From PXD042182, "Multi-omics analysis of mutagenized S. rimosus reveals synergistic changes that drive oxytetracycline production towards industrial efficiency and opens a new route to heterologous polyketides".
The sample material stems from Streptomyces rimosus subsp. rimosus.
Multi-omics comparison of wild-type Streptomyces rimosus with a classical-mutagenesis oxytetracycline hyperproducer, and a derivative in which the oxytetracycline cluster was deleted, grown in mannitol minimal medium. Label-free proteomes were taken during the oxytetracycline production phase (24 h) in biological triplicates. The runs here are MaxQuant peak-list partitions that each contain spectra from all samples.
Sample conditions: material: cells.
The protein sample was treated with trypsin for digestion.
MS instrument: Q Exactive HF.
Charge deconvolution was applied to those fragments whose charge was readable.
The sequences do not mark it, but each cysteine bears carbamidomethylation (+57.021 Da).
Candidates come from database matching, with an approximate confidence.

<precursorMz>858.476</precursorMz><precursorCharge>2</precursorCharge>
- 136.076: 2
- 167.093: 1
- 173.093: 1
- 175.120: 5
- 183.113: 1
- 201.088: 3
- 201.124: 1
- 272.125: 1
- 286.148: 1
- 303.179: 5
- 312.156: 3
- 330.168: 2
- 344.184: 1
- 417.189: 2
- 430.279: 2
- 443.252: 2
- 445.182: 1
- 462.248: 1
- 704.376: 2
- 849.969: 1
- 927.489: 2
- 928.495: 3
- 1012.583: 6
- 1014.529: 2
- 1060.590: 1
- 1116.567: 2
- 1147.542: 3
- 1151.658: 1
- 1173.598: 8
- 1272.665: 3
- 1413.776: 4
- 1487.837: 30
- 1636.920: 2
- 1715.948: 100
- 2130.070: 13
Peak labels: 175.120 = y1, 303.179 = y2, 1012.583 = y9, 1487.837 = y13, 704.376 = b6, 1413.776 = b13, 1151.658 = y10-NH3, 201.124 = a2, 849.969 = prec-NH3²⁺, 1715.948 = prec, 136.076 = imm(Y)
Suggested sequence: LDGYVRPLLAVSEQR [90%]
Elemental formula: C76H126N22O23
Theoretical neutral mass: 1714.9366 Da
Matched intensity: 72%
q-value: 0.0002
Source protein: Fructose-bisphosphate aldolase (fba2, A0ABY3Z4Z8)